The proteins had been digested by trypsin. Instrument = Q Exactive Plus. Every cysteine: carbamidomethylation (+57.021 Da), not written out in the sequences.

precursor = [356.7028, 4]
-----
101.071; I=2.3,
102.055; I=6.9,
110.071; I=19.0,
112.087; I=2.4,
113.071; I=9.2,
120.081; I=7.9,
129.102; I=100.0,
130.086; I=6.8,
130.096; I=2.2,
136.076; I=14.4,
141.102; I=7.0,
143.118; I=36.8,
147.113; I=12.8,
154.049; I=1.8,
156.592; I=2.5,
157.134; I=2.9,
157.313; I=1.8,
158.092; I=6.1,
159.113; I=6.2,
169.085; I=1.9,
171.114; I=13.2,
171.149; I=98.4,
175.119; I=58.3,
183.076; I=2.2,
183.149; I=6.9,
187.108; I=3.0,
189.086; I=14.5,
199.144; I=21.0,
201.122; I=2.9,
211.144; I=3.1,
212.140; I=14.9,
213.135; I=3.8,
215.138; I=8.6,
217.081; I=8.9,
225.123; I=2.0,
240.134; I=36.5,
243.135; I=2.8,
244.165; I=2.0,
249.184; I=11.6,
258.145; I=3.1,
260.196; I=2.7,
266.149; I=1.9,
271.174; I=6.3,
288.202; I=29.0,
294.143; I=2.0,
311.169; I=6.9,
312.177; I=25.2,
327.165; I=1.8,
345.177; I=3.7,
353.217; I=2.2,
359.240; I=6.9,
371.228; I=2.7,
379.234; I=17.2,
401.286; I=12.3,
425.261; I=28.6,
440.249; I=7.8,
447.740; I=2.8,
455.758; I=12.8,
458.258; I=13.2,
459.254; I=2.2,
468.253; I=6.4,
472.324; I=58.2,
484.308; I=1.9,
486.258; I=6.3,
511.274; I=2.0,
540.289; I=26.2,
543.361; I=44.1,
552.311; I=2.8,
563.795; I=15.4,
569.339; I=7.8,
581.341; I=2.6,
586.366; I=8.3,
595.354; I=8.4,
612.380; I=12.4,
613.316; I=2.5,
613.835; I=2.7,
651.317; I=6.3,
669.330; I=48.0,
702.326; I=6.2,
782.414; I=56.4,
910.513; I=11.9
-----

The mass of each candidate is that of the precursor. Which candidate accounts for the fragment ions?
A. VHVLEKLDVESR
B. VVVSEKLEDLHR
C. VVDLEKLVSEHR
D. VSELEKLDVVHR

B, namely VVVSEKLEDLHR. The counts of b and y ions that match are 2 for A, 12 for B, 4 for C and 4 for D.

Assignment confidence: 99%
Annotation:
- 102.055: immonium E
- 110.071: immonium H
- 112.087: immonium R-NH3
- 156.592: y2++
- 158.092: y1-NH3
- 159.113: int. VS-CO
- 171.149: a2
- 175.119: y1
- 187.108: int. VS
- 189.086: int. SE-CO
- 199.144: b2
- 213.135: y3++
- 215.138: int. LE-CO
- 217.081: int. SE
- 225.123: int. LE-H2O
- 240.134: int. EK-H2O
- 243.135: int. LE
- 258.145: int. EK
- 312.177: y2
- 327.165: int. SEK-H2O
- 345.177: int. SEK
- 353.217: int. EKL-H2O
- 371.228: int. EKL
- 425.261: y3
- 455.758: y7++
- 458.258: int. SEKL
- 486.258: int. KLED
- 511.274: y8-H2O++
- 540.289: y4
- 563.795: y9++
- 651.317: y5-H2O
- 669.330: y5
- 782.414: y6
- 910.513: y7